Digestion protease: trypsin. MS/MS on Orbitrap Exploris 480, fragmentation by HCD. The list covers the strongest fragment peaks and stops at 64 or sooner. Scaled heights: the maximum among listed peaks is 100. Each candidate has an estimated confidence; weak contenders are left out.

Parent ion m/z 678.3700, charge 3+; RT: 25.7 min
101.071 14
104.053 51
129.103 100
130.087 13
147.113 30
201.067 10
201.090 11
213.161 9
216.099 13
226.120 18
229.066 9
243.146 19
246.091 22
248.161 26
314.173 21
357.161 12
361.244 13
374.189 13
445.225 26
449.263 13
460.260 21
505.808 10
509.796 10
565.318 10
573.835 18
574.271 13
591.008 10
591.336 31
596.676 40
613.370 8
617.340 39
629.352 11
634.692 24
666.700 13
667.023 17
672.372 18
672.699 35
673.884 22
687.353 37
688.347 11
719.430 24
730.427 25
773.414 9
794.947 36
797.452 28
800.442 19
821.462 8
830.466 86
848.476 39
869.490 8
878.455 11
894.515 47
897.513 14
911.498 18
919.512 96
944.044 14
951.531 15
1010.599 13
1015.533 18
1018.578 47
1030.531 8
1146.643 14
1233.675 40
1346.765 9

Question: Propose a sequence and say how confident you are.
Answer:
* MNKAELISQVAEKTELTK (almost certain, 99%)

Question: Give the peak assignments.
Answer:
101.071,imm(Q)
104.053,imm(M)
129.103,y1-H2O
130.087,y1-NH3
147.113,y1
216.099,internal-SQ
229.066,b2-NH3
243.146,internal-NK
246.091,b2
248.161,y2
314.173,internal-AEL
357.161,b3-NH3
361.244,y3
374.189,b3
445.225,b4
460.260,y8++
509.796,y9++
565.318,y10-NH3++
574.271,b5
591.336,y5
596.676,y16+++
617.340,y11++
634.692,y17+++
672.372,precursor-H2O+++
672.699,precursor-NH3+++
673.884,y12++
687.353,b6
719.430,y6
730.427,y13++
794.947,y14++
800.442,b7
821.462,y15-H2O++
830.466,y15++
848.476,y7
894.515,y16++
919.512,y8
951.531,y17++
1015.533,b9
1018.578,y9
1146.643,y10
1233.675,y11
1346.765,y12